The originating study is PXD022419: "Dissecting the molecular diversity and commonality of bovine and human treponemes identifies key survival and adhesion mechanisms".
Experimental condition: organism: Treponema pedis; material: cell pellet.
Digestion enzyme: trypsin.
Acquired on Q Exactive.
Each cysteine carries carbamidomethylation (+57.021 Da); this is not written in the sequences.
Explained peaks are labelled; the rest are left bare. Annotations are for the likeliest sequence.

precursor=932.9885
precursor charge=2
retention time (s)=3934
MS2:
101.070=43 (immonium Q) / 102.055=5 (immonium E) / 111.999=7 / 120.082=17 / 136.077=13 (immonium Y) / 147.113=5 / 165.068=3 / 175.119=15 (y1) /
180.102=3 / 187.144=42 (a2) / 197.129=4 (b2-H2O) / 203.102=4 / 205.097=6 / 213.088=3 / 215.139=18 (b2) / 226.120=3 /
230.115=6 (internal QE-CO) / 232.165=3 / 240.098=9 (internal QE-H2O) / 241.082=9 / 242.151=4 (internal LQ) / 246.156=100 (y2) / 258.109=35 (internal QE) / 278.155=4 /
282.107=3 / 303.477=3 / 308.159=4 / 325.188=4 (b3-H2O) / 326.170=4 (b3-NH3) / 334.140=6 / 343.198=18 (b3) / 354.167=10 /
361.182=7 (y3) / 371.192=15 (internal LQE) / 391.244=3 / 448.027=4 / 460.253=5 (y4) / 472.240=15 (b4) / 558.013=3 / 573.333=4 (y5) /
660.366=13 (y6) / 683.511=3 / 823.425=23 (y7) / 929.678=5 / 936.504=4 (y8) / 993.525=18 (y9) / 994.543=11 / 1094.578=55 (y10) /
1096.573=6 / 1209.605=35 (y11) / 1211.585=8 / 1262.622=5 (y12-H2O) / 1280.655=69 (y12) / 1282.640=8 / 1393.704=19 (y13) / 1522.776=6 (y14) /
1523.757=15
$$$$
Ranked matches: {"TLQELADTGLYSIVDAR": "99%"}
Modified residues: none; Elemental formula: C81H133N21O29; Calculated mass: 1863.9578 Da; Precursor error: +2.5 ppm; Explained intensity: 80%; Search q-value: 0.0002; From protein: Rhodanese-like protein (TPE_1762, S6A497); Residues: 110-126; Observed mass: 1863.962 Da